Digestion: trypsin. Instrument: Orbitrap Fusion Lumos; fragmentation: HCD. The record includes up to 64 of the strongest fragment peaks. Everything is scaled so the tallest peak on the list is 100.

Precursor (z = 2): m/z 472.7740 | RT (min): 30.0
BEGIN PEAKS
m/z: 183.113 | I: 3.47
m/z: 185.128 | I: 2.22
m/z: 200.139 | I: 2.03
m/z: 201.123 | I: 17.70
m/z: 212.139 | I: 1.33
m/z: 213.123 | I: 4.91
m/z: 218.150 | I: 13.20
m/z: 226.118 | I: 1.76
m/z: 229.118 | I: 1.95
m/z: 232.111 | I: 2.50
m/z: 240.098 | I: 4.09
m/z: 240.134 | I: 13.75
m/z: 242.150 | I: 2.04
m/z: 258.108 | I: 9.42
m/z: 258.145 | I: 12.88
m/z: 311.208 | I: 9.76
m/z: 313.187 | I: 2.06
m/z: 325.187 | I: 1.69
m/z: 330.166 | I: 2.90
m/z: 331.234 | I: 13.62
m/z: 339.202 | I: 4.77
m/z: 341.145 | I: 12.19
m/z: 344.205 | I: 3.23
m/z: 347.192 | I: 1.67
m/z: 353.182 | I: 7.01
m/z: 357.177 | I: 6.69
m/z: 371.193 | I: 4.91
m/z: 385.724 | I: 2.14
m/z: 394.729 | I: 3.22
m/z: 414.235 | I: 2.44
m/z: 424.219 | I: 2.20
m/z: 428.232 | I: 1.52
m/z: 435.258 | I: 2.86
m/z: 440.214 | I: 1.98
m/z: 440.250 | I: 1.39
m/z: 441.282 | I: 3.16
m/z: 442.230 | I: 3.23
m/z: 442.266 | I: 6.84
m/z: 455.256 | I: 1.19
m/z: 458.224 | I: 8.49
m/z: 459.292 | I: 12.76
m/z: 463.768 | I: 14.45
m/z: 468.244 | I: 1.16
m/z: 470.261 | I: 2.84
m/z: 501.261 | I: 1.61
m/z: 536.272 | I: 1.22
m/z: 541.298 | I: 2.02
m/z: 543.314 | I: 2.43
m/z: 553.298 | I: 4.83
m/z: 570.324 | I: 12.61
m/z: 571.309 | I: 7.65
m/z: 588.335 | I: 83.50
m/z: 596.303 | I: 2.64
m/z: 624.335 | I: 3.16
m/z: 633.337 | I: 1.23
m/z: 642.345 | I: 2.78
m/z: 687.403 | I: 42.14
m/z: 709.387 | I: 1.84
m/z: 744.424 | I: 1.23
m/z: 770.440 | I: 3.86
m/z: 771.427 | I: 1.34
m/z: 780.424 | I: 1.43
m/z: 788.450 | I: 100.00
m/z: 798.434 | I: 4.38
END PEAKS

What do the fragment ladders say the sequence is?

Taking the precursor at m/z 472.7740 with its charge of 2+, we get a neutral mass of 943.533 Da.

y-ion ladder, read starting at the C-terminus, from H2O plus a proton (19.018):
y2 218.150: +199.132 = possibly A + K (order not shown)
y3 331.234: +113.084 = L/I
y4 459.292: +128.058 = Q
y5 588.335: +129.043 = E
y6 687.403: +99.068 = V
y7 788.450: +101.047 = T
Mass difference, last y ion to MH+: 156.09 = possibly R, or G + V (order not shown)

The b-ion series, read from the N-terminus, with a start of 1.007 (one proton):
b ion 258.145: +257.138 = possibly E + K, or R + T (order not shown)
b ion 798.434: +540.289 = residues not identified by this step
From the last b ion to the whole peptide (MH+, less water): 128.10 = K

b 798.434 plus y 218.150 differs from the neutral mass plus two protons by 71.04 = A

Partial sequence: {156.09}TVEQLAK. L stands for leucine or isoleucine, which have the same mass.

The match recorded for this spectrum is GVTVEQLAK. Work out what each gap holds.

156.09: GV, 156.090 by calculation
Calculated mass 943.534 Da; observed 943.533 Da.

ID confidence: 99%
Assignments:
185.128  int(LA)
200.139  y2-H2O
201.123  y2-NH3
218.150  y2
229.118  int(VE)
240.098  int(EQ-H2O)
240.134  b3-H2O
242.150  int(QL)
258.108  int(EQ)
258.145  b3
313.187  int(QLA)
330.166  int(TVE)
331.234  y3
339.202  b4-H2O
344.205  y6^2
353.182  int(EQL-H2O)
357.177  int(VEQ)
371.193  int(EQL)
385.724  y7-H2O^2
394.729  y7^2
435.258  y8-H2O^2
441.282  y4-H2O
442.230  int(EQLA)
442.266  y4-NH3
458.224  int(TVEQ)
459.292  y4
463.768  parent-H2O^2
468.244  b5-H2O
470.261  int(VEQL)
570.324  y5-H2O
571.309  y5-NH3
588.335  y5
596.303  b6-H2O
687.403  y6
709.387  b7-H2O
770.440  y7-H2O
771.427  y7-NH3
780.424  b8-H2O
788.450  y7
798.434  b8